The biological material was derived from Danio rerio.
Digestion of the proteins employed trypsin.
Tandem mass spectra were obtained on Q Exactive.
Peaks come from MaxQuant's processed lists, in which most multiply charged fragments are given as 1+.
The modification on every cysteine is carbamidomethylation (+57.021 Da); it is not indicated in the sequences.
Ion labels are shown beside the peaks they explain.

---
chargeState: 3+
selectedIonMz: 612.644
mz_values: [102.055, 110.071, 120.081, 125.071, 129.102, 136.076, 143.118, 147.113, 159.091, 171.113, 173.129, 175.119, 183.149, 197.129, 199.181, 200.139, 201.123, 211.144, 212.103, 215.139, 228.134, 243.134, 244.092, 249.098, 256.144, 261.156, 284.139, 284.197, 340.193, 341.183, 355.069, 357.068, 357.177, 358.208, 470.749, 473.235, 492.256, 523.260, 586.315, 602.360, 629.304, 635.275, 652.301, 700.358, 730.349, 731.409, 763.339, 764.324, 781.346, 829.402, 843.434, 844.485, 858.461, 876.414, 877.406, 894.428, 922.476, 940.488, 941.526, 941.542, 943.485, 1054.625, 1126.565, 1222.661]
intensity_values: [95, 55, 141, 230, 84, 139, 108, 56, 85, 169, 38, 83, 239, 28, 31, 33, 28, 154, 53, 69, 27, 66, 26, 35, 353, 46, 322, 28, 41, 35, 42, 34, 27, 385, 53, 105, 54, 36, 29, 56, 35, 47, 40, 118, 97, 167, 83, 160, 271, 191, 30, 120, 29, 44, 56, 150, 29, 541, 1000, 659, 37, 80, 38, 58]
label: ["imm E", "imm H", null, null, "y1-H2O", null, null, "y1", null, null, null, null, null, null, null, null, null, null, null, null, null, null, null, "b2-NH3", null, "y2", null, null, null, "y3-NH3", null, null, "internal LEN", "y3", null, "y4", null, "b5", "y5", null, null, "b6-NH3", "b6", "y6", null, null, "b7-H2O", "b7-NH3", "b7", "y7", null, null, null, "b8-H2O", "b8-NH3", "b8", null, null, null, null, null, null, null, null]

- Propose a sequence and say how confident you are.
  QHGSIEEILENIDPNK
Match probability: 99%

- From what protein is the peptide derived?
  Flap endonuclease 1 (fen1, Q6TNU4), residues 252 to 267.

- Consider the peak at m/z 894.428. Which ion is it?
  That's b8 at m/z 894.428, in other words the first 8 residues (QHGSIEEI), charge 1+.